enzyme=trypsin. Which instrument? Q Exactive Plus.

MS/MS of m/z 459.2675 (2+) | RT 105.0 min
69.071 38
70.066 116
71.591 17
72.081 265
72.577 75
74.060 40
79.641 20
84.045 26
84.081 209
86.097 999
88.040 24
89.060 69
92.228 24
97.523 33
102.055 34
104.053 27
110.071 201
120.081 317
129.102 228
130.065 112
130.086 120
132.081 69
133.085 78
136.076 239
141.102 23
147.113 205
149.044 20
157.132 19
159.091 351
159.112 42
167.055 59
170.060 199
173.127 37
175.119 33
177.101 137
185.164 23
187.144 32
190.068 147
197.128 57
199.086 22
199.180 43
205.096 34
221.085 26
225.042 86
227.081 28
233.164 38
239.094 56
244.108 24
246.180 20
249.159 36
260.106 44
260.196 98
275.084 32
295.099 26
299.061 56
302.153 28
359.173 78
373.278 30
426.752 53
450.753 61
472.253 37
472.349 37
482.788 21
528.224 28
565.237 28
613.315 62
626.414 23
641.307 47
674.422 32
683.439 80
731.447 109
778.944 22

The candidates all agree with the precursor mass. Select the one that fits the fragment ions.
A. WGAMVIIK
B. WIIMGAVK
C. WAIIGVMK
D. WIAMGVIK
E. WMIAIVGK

A, WGAMVIIK. Matched b and y ion counts: 7 for A, 3 for B, 2 for C, 3 for D and 2 for E.

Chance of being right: 99%
Fragment annotation: 147.113 y1 | 260.196 y2 | 373.278 y3 | 472.349 y4 | 674.422 y6 | 731.447 y7 | 244.108 b2 | 129.102 y1-H2O | 130.086 y1-NH3 | 450.753 precursor-NH3++ | 260.106 int GAM | 302.153 int AMV | 359.173 int GAMV | 72.081 V immonium | 84.081 K-NH3 immonium | 86.097 L/I immonium | 104.053 M immonium | 159.091 W immonium